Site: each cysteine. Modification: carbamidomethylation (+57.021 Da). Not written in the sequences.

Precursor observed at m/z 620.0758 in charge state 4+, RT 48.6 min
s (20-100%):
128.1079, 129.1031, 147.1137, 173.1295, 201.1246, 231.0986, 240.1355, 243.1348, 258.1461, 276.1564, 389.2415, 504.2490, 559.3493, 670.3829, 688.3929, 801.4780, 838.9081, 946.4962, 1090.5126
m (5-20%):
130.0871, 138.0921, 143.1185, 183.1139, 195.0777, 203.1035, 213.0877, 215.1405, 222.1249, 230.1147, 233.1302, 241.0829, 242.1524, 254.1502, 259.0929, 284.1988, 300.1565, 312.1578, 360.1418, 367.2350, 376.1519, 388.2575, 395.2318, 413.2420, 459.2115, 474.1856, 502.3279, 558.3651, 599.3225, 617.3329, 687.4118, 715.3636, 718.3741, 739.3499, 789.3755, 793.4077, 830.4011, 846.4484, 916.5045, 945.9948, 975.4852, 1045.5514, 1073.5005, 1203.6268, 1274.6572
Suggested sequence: VTEEKPYDKITQEDIEGILQ[Deamidated]K
Probability: 99%
Alternatives: nothing close
Precursor error: +6.3 ppm
Share of listed intensity explained: 75%
Bond coverage: 14 of 20
Protein match: Pseudouridylate synthase TRUB1 (TRUB1, Q8WWH5)
Protein's organism: Homo sapiens
Residues whose order the peaks leave open: P6-I10, T11-Q12
Annotation: y1-H2O (129.1031), y1-NH3 (130.0871), y1 (147.1137), a2 (173.1295), b2-H2O (183.1139), b2 (201.1246), int TE-CO (203.1035), int TE-H2O (213.0877), int IT (215.1405), int TQ (230.1147), int TE (231.0986), int EE-H2O (241.0829), int IE (243.1348), y2-H2O (258.1461), int EE (259.0929), y2 (276.1564), int GIL (284.1988), int IEG (300.1565), b3-H2O (312.1578), int TEE (360.1418), int PYD (376.1519), y3 (389.2415), int IEGI (413.2420), b4 (459.2115), int TQED (474.1856), y4 (502.3279), int KPYD (504.2490), y5 (559.3493), int PYDKI (617.3329), y6-H2O (670.3829), y6 (688.3929), y20+++ (793.4077), y7 (801.4780), b7-NH3 (830.4011), b14++ (838.9081), y8 (916.5045), y16++ (945.9948), y16++ iso1 (946.4962), y9 (1045.5514), b10 (1203.6268), y11 (1274.6572)

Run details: The biological material was derived from Homo sapiens. Proteins were cut into peptides with trypsin. Fragmentation: HCD.